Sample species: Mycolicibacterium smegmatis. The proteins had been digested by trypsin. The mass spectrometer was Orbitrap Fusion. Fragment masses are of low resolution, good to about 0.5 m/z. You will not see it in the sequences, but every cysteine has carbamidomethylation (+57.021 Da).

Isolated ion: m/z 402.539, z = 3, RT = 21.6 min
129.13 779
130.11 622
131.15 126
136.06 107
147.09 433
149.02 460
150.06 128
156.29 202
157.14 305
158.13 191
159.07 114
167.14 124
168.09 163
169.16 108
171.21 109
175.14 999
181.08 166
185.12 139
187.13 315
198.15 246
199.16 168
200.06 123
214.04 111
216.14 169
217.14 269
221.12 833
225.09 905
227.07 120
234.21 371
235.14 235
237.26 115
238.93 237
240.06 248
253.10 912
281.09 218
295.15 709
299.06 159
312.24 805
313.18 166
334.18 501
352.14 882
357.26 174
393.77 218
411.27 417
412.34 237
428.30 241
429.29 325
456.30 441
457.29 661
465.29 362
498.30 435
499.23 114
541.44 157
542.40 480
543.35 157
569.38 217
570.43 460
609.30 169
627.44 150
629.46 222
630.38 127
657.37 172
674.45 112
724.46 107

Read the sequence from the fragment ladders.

In neutral form, the 3+ precursor at m/z 402.539 has a mass of 1204.595 Da.

From the C-terminus, the y series, with water plus one proton (19.018) as its origin:
y1 175.14: +156.12 = R
y2 312.24: +137.10 = H
y3 411.27: +99.03 = V
y4 498.30: +87.03 = S
Last y ion to whole peptide (MH+): 707.30 = a stretch that the mass alone does not identify

Beginning at a proton (1.007), read the b ions from the N-terminus:
b2 253.10: +252.09 = a gap (could be D + H, in either order)
b3 352.14: +99.04 = V
b4 465.29: +113.15 = L/I

Joining the ladders at b 465.29 and y 498.30: 243.02 = a gap (could be D + K/Q, or E + N, or G + W, or R + S, in either order)

So far the sequence reads [252.09]VL[243.02]SVHR, with masses in place of the unread parts. Any L could be I.

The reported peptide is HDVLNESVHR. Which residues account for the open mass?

HD accounts for the 252.09 gap (calc. 252.086).
NE accounts for the 243.02 gap (calc. 243.086).
Calculated mass 1204.595 Da; observed 1204.595 Da.

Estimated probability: 99%
What each peak is: y1 at 175.14, b2 at 253.10, a2 at 225.09, b3 at 352.14, y2 at 312.24, b3-H2O at 334.18, y4 at 498.30, y3 at 411.27, b4 at 465.29, y1-H2O at 157.14, y4 isotope at 499.23